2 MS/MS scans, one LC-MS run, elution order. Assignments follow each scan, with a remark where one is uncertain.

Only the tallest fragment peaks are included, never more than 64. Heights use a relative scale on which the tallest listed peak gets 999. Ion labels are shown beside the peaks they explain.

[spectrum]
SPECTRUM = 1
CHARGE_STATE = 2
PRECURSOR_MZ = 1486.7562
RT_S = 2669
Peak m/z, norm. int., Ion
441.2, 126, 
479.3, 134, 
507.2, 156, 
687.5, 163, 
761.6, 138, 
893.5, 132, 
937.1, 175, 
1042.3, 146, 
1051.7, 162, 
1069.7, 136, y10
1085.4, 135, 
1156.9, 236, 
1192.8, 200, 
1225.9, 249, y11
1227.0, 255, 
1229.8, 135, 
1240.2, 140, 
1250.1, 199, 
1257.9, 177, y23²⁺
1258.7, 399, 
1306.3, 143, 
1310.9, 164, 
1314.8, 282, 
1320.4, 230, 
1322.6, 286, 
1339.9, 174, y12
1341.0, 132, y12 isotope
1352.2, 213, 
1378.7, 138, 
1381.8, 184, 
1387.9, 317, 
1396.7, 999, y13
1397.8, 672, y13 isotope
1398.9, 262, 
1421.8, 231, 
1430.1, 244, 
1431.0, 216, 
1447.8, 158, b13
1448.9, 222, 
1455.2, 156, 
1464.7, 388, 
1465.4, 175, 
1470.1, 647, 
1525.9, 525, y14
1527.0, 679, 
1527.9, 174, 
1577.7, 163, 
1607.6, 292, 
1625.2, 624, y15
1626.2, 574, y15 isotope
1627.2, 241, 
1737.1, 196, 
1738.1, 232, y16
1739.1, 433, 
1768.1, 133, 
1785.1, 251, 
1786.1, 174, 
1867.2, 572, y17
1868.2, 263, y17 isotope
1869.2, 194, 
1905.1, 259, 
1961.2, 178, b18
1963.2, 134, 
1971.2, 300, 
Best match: SLEEGQEVSFEIVEGNRGPQASNVVK(cam)L
Probability correct: 0.35
Other candidates: something else - 0.65

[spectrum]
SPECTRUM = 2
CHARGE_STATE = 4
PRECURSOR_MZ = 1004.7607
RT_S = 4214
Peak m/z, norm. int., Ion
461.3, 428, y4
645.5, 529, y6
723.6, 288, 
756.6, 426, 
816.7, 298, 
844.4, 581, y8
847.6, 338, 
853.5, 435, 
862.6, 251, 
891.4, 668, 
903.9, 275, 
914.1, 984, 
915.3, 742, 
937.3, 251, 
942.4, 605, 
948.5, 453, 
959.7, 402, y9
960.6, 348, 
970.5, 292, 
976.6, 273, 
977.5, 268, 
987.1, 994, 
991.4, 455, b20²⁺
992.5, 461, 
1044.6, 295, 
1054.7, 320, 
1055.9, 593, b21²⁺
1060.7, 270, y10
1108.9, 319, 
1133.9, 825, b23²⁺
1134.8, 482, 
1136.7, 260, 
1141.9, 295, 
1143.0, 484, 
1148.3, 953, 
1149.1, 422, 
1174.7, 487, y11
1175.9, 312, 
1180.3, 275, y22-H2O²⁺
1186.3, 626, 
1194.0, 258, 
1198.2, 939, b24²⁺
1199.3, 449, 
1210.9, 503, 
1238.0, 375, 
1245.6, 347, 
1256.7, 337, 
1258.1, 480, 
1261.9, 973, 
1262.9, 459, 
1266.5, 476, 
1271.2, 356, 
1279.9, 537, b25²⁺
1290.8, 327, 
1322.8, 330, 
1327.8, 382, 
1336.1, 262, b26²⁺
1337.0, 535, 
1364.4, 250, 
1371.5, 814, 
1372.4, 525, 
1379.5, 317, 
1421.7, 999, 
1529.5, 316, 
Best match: VIGVGGGGNNAVNRMIEN(deam)EVQGVEYIAVNTDAQALNLSK via the M+1 peak
Probability correct: 0.25
Other candidates: VIGVGGGGN(deam)NAVNRMIENEVQGVEYIAVNTDAQALNLSK via the M+1 peak - 0.10; VIGVGGGGNNAVN(deam)R(cit)MIENEVQGVEYIAVNTDAQALNLSK - 0.10; VIGVGGGGNNAVNR(cit)MIEN(deam)EVQGVEYIAVNTDAQALNLSK - 0.10; something else - 0.45

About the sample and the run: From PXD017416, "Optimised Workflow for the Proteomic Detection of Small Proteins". The sample is from Bacillus subtilis subsp. subtilis str. 168. Sample details: strain: 168 trp+; material: cells (intracellular proteins); extract: Lys-C digest; method: LTQ Orbitrap Elite, CID. Frag. method: CID. Expect fragment mass errors of up to 0.5 m/z.